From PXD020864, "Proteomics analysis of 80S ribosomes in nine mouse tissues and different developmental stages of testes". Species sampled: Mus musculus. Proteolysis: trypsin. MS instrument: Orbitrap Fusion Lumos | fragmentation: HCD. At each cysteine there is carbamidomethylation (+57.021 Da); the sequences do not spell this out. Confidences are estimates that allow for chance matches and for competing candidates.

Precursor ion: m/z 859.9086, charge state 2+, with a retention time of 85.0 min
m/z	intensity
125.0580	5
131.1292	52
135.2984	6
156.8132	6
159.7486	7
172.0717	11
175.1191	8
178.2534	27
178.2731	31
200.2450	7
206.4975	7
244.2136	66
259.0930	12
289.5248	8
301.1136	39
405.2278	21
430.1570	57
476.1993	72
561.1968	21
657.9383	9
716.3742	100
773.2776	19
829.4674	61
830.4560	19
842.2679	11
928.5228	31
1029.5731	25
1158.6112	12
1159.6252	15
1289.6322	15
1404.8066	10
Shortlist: {"(carb)-GAEEMETVIPVDVMR": "fairly confident"}
Modified residues: carbamylation on the N-terminus | Theoretical neutral mass: 1717.8015 Da | Mass error: +0.7 ppm | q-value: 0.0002 | Residues whose order the peaks leave open: G1-A2, P10-D12, V13-M14
Annotation:
ion	m/z
y6	716.3742
y7	829.4674
b4	430.1570
b3	301.1136
y8	928.5228
y9	1029.5731
y3	405.2278
b5	561.1968
b7-H2O	773.2776
int EE	259.0930
y10	1158.6112
b2	172.0717
y1	175.1191